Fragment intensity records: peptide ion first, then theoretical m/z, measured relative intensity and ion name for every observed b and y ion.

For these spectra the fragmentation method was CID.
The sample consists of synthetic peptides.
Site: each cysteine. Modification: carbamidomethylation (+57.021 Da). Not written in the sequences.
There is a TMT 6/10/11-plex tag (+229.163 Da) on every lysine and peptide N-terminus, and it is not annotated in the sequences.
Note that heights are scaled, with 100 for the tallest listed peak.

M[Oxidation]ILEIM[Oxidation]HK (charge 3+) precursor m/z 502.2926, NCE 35
• 257.171 ... 57 y2 2+
• 330.689 ... 43 y3 2+
• 376.276 ... 63 y1
• 377.206 ... 17 b1
• 387.231 ... 67 y4 2+
• 451.752 ... 3 y5 2+
• 490.290 ... 13 b2
• 513.335 ... 100 y2
• 565.301 ... 23 b7 2+
• 603.374 ... 13 b3
• 660.370 ... 17 y3
• 732.416 ... 77 b4
• 845.500 ... 37 b5
• 992.536 ... 13 b6

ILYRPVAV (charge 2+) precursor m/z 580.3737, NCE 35
• 189.123 ... 3 y2
• 343.254 ... 49 b1
• 385.245 ... 14 y4
• 388.255 ... 73 b4 2+
• 436.781 ... 6 b5 2+
• 456.338 ... 45 b2
• 486.316 ... 31 b6 2+
• 521.834 ... 49 b7 2+
• 541.346 ... 9 y5
• 619.402 ... 29 b3
• 704.409 ... 32 y6
• 775.503 ... 23 b4
• 817.493 ... 100 y7
• 971.624 ... 3 b6
• 1042.661 ... 2 b7

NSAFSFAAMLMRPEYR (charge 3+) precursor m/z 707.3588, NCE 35
• 338.182 ... 29 y2
• 344.213 ... 2 b1
• 431.245 ... 2 b2
• 502.282 ... 3 b3
• 564.278 ... 7 y4
• 649.351 ... 4 b4
• 692.847 ... 2 y11 2+
• 736.383 ... 5 b5
• 778.899 ... 10 b12 2+
• 809.897 ... 3 y13 2+
• 827.426 ... 2 b13 2+
• 845.416 ... 3 y14 2+
• 883.451 ... 6 b6
• 888.932 ... 6 y15 2+
• 891.947 ... 100 b14 2+
• 954.488 ... 3 b7
• 973.479 ... 11 b15 2+
• 1025.525 ... 5 b8
• 1156.566 ... 2 b9

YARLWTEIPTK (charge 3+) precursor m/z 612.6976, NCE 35
• 287.692 ... 9 y3 2+
• 310.690 ... 6 b3 2+
• 344.234 ... 1 y4 2+
• 367.232 ... 1 b4 2+
• 376.276 ... 18 y1
• 393.234 ... 2 b1
• 459.279 ... 2 y6 2+
• 460.271 ... 4 b5 2+
• 464.271 ... 2 b2
• 477.323 ... 14 y2
• 510.795 ... 5 b6 2+
• 552.319 ... 1 y7 2+
• 574.376 ... 100 y3
• 575.316 ... 96 b7 2+
• 620.372 ... 1 b3
• 631.858 ... 44 b8 2+
• 680.385 ... 5 b9 2+
• 686.911 ... 2 y9 2+
• 687.460 ... 25 y4
• 722.430 ... 7 y10 2+
• 730.909 ... 4 b10 2+
• 733.456 ... 1 b4
• 816.503 ... 4 y5
• 917.551 ... 2 y6
• 919.535 ... 1 b5
• 1103.630 ... 1 y7
• 1149.625 ... 11 b7
• 1216.714 ... 1 y8
• 1262.709 ... 10 b8

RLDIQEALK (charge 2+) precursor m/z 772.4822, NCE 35
• 345.223 ... 1 y4 2+
• 376.276 ... 42 y1
• 386.271 ... 12 b1
• 489.360 ... 17 y2
• 499.355 ... 5 b2
• 528.306 ... 4 b7 2+
• 560.397 ... 34 y3
• 584.848 ... 2 b8 2+
• 614.382 ... 88 b3
• 689.440 ... 7 y4
• 727.466 ... 10 b4
• 817.498 ... 10 y5
• 855.525 ... 7 b5
• 930.582 ... 100 y6
• 984.568 ... 29 b6
• 1045.609 ... 11 y7
• 1055.605 ... 12 b7
• 1158.693 ... 20 y8
• 1168.689 ... 25 b8